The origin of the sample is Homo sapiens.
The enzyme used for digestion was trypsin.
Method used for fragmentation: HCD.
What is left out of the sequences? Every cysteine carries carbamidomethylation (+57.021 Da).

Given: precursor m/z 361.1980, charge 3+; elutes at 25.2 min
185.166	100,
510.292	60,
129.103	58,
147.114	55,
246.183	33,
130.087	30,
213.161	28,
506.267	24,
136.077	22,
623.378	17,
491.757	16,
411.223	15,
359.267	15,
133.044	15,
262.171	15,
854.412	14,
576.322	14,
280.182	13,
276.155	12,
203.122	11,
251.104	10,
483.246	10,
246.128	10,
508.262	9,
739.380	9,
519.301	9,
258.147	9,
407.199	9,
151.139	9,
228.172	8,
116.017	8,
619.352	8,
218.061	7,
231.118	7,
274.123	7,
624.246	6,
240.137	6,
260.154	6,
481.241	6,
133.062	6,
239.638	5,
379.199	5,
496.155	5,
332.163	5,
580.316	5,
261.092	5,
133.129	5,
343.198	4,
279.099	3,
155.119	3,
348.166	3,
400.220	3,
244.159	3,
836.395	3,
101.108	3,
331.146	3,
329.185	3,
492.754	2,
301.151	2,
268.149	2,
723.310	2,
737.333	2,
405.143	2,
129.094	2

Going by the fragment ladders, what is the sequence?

At charge 3+, a precursor m/z of 361.1980 gives a neutral mass of 1080.572 Da.

The y ions, taken from the C-terminus, build up from water plus a proton (19.018):
y1 147.114: +128.096 = K
y2 246.183: +99.069 = V
y3 359.267: +113.084 = L/I
y4 519.301: +160.034 = C(+57.02)
y5 576.322: +57.021 = G
y6 739.380: +163.058 = Y
y7 854.412: +115.032 = D
Subtract the last y ion from the whole peptide (MH+): 227.17 = a gap that may be K + V (this step gives no order)

b-ion ladder, read starting at the N-terminus, from a single proton (1.007):
b2 228.172: +227.165 = a gap that may be K + V (this step gives no order)
b3 343.198: +115.026 = D
b4 506.267: +163.069 = Y
b6 723.310: +217.043 = a gap that may be C(+57.02) + G (this step gives no order)
b7 836.395: +113.085 = L/I
What remains between the final b ion and the whole peptide (MH+, less water)? 227.17 = a gap that may be K + V (this step gives no order)

Result: <227.165>DYGCLVK, incomplete where a mass is shown. L is written for L/I.

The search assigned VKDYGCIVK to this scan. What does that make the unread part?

Gap 227.165 -> VK (227.163)
Peptide mass: 1080.564 Da (calculated).

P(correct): 99%
Interpreted peaks:
101.11 immonium K
129.10 y1-H2O
130.09 y1-NH3
133.04 immonium C(cam)
136.08 immonium Y
147.11 y1
228.17 b2
246.18 y2
260.15 y4²⁺
331.15 internal-GCI
343.20 b3
359.27 y3
483.25 y8-NH3²⁺
491.76 y8²⁺
496.16 internal-DYGC
506.27 b4
519.30 y4
576.32 y5
723.31 b6
739.38 y6
836.40 b7
854.41 y7